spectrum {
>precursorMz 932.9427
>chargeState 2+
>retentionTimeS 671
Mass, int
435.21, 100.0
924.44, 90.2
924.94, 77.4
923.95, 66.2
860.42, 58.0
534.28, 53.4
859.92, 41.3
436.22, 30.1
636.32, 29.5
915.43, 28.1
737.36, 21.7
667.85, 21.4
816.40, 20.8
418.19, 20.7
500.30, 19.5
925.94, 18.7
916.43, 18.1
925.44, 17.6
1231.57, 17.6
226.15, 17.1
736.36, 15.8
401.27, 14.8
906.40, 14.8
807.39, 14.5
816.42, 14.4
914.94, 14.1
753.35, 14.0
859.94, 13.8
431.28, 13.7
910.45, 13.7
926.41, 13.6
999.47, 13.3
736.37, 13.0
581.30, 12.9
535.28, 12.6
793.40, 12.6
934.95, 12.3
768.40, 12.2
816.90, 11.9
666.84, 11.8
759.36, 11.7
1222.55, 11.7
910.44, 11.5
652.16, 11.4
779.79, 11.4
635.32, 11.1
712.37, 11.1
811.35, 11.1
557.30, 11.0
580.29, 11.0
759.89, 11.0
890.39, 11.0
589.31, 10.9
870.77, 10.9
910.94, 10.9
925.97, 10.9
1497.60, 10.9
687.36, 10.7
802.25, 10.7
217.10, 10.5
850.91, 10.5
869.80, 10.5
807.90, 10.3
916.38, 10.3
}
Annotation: y4 435.21, y5 +V 534.28, y6 +T 635.32, y7 +T 736.36, y15^2+ 768.40, b5 500.30, b8 +SGD 759.36, b17^2+ 859.92, y2-NH3 217.10, y4-NH3 418.19, a4 401.27, p-H2O^2+ 924.44, y4 M+1 436.22, y5 M+1 535.28
Assignment: LSEVASGDNKQTTVSNSQ
Conf.: 0.98
Modified residues: none; Error: -5.4 ppm; Bonds covered: 8 of 17; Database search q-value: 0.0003; Taxon: Homo sapiens; Specificity: one end was not made by the enzyme; Order not shown by the fragments: L1-E3, V4-A5, S6-D8, N9-Q11, S15-S17

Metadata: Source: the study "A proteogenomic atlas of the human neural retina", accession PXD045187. The sample comes from Homo sapiens. The sample: material: neural retina; clinical group: healthy (no visual impairment). The digestion used chymotrypsin. The peptides were measured on timsTOF Pro 2. Fragment tolerance: 0.5 m/z.